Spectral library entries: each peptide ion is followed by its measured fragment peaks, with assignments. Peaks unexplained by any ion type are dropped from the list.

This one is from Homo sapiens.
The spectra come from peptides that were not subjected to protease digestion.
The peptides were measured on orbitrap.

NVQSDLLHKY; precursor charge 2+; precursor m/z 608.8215
{186.124, 100} = a2; {110.072, 29} = imm H; {136.076, 26} = imm Y
{84.081, 24} = imm K-NH3; {447.238, 19} = y3; {875.462, 19} = y7
{310.176, 18} = y2; {86.097, 17} = imm L/I; {214.119, 16} = b2
{1003.513, 14} = y8; {101.072, 13} = imm Q; {986.508, 12} = y8-NH3
{84.045, 12} = imm Q-NH3; {182.082, 12} = y1; {88.041, 10} = imm D
{342.179, 5} = b3; {560.325, 3} = y4; {493.268, 3} = y8-H2O(2+)
Chance of being right: 99%